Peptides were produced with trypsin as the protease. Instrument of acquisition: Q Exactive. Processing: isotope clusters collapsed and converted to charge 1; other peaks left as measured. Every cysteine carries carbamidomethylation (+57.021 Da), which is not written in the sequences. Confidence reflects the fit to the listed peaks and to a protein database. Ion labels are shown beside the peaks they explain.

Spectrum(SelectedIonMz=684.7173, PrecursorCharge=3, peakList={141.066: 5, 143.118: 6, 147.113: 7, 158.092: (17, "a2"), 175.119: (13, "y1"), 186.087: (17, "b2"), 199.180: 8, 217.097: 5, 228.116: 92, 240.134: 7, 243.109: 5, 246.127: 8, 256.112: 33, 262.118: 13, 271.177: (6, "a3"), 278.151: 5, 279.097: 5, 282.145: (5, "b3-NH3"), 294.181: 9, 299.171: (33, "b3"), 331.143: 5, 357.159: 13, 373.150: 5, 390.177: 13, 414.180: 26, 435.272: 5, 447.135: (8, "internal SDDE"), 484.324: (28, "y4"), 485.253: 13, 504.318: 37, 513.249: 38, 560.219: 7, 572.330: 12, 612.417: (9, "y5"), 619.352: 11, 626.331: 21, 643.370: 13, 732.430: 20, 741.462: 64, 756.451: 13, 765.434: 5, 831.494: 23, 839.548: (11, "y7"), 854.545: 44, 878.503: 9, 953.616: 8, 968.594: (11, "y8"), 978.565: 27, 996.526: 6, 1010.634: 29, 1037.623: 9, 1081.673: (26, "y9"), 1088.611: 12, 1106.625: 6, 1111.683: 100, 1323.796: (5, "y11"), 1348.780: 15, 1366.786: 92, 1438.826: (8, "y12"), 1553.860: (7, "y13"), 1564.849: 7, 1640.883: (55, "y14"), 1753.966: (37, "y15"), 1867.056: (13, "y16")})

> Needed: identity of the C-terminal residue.
Arginine, symbol R.

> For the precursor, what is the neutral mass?
2051.130 Da, obtained as 3 × (m/z − 1.00728).

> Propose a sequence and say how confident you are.
NALISDDEILENLKPVLR
Est. probability: 0.99

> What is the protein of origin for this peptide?
Acyl-coenzyme A oxidase (NEMVEDRAFT_v1g237514, A7STV6), residues 572 to 589.

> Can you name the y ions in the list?
y1, y4, y5, y7, y8, y9, y11, y12, y13, y14, y15 and y16.